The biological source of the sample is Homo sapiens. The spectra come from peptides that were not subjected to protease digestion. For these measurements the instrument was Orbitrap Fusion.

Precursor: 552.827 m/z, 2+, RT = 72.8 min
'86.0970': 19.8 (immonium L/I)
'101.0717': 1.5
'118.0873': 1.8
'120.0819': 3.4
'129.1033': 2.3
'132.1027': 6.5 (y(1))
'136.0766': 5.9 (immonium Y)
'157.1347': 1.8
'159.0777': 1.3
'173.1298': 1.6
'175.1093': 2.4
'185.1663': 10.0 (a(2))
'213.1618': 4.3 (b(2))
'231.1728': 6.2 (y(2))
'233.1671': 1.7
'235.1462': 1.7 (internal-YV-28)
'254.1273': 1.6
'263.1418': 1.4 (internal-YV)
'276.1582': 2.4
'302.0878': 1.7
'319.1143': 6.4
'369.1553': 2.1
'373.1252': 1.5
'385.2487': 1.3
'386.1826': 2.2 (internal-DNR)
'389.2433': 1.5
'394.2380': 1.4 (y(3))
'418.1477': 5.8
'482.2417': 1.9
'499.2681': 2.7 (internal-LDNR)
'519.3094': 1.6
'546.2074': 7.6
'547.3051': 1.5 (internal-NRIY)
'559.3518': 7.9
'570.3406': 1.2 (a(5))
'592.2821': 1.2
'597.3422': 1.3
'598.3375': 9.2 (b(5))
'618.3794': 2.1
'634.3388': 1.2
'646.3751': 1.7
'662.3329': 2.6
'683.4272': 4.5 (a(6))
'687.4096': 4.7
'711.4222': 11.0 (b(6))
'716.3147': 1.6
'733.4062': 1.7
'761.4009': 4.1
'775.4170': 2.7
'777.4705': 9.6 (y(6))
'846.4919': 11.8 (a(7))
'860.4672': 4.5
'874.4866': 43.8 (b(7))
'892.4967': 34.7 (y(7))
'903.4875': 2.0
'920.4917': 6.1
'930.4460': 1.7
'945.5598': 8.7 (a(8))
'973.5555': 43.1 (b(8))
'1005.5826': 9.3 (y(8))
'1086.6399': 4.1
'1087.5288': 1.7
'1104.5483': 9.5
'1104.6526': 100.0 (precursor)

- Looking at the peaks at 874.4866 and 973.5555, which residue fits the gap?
  The spacing comes out at 99.0689. That corresponds to valine (V), residue mass 99.0684.

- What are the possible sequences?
  VLDNRIYVL
Reliability: 99%

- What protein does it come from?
  Kelch-like protein 22 (KLHL22, Q53GT1), residues 541 to 549.

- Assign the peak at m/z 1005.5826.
  The ion y(8) gives the peak at m/z 1005.5826; it corresponds to the last 8 residues (LDNRIYVL), charge 1+.

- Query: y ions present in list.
  y1, y2, y3, y6, y7 and y8.

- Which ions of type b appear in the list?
  b2, b5, b6, b7 and b8.